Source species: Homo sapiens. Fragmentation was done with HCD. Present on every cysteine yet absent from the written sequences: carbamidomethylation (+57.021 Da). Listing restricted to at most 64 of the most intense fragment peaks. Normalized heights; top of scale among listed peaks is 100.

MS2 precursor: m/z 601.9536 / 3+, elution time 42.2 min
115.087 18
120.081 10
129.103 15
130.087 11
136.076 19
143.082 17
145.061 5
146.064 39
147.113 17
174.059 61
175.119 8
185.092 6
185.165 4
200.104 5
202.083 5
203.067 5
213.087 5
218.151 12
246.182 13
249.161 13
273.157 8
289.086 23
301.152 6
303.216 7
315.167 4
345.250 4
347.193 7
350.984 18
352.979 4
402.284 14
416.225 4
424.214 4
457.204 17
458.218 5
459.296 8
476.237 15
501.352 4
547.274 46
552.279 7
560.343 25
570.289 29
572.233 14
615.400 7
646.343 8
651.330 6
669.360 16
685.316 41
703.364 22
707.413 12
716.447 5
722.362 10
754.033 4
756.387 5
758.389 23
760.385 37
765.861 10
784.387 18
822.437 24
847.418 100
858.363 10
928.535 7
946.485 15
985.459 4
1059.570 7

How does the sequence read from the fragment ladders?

Taking the precursor at m/z 601.9536 with its charge of 3+, we get a neutral mass of 1802.839 Da.

y ions, from the C-terminus, starting at water plus a proton (19.018):
y1 147.113: +128.095 = K
y2 218.151: +71.038 = A
y3 347.193: +129.042 = E
y4 476.237: +129.044 = E
y5 547.274: +71.037 = A
y6 646.343: +99.069 = V
y7 703.364: +57.021 = G
y8 760.385: +57.021 = G
y9 847.418: +87.033 = S
y10 946.485: +99.067 = V
y11 1059.570: +113.085 = L/I
Last y ion to whole peptide (MH+): 744.28 = residues not identified by this step

b series from the N-terminal end, starting value H+ (1.007):
b1 174.059: +173.052 = M with the terminal +42.01
b2 289.086: +115.027 = D
b 858.363: +569.277 = residues not identified by this step

Across the two ladders, b 289.086 to the complement of y 1059.570: 456.20 = residues not identified by this step

Putting the steps together: (+42.01)-MD<456.20>LVSGGVAEEAK. This is not a full sequence. Each L may be isoleucine.

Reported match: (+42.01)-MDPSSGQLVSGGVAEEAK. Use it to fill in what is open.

Gap 456.20 -> PSSGQ (456.197)
Total: 1802.836 Da calculated, 1802.839 Da from the precursor.

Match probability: 0.99
Fragment annotation: 129.103 is y1-H2O, 130.087 is y1-NH3, 145.061 is SG internal, 146.064 is a1, 147.113 is y1, 174.059 is b1, 185.092 is PS internal, 202.083 is SGG internal, 213.087 is DP internal, 218.151 is y2, 289.086 is b2, 301.152 is VSGG internal, 347.193 is y3, 424.214 is y9^2+, 457.204 is PSSGQ internal, 476.237 is y4, 547.274 is y5, 570.289 is PSSGQL internal, 646.343 is y6, 703.364 is y7, 758.389 is y16^2+, 760.385 is y8, 847.418 is y9, 858.363 is b8, 946.485 is y10, 1059.570 is y11